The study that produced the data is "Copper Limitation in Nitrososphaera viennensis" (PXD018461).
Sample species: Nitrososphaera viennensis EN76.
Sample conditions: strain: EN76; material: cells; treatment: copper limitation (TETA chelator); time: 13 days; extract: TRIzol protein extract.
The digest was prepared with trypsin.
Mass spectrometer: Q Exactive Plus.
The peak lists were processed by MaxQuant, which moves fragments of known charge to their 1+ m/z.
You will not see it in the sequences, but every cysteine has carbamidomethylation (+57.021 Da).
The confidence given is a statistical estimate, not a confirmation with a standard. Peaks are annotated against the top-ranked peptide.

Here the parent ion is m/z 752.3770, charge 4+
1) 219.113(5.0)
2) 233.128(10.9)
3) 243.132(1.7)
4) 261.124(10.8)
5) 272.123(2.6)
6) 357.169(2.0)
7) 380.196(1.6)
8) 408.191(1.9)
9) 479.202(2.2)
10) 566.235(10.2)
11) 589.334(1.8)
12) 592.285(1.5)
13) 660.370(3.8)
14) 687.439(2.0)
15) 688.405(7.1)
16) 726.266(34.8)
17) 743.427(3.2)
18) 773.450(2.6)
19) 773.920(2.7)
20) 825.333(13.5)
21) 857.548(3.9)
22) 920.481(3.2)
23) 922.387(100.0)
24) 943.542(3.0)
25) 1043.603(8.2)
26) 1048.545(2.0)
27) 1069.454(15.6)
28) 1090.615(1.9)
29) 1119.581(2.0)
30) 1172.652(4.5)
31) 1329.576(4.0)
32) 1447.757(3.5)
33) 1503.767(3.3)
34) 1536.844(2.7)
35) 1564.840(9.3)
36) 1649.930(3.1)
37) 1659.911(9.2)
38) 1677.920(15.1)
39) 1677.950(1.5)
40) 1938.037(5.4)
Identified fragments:
y8: 922.387
y6: 726.266
y9: 1069.454
b15: 1677.920
y7: 825.333
int. PY-CO: 233.128
int. PY: 261.124
y5: 566.235
b14: 1564.840
b15-H2O: 1659.911
b6: 688.405
b17: 1938.037
y11: 1329.576
b13-H2O: 1447.757
a15: 1649.930
a14: 1536.844
b14-H2O²⁺: 773.920
y4: 479.202
int. PYF: 408.191
b5: 589.334
Candidate: KIAEFVGQDKYVSVLPYFPVCSSCGR (0.90)
Modified residues: only the fixed ones
Error: +0.3 ppm
Share of listed intensity explained: 82%
Cleavages seen: 10 of 25
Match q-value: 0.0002
Taxon: Nitrososphaera viennensis